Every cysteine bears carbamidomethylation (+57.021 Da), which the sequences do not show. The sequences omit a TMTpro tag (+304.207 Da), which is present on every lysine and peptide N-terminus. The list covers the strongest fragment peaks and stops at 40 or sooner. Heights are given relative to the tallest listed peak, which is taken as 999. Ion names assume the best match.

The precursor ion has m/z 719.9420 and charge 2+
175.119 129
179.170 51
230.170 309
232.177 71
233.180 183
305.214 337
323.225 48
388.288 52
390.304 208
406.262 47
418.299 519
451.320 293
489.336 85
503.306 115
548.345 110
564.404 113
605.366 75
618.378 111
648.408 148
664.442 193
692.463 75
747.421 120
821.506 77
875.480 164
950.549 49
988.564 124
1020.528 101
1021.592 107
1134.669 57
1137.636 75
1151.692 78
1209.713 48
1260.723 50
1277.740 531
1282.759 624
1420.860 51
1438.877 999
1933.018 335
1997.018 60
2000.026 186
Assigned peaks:
- 451.32: y1
- 564.40: y2
- 692.46: y3
- 821.51: y4
- 950.55: y5
- 1021.59: y6
- 418.30: b1
- 489.34: b2
- 618.38: b3
- 747.42: b4
- 875.48: b5
- 988.56: b6
- 390.30: a1
- 1438.88: precursor
- 305.21: tag ion
Proposed peptides:
* LAEEQLK | 99%
Modifications: only the fixed ones
Molecular formula: C52[13C]14H113N11[15N]4O19
Theoretical neutral mass: 1437.8688 Da
Precursor error: +0.4 ppm
Bond coverage: 6 of 6
Neutral mass: 1437.869 Da
Order taken from the database: none

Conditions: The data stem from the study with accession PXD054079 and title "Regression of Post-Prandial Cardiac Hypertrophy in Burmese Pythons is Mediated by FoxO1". The sample comes from Python bivittatus. Enzyme: trypsin. Spectrometer: Q Exactive HF-X. Processing: isotope clusters collapsed and converted to charge 1; other peaks left as measured.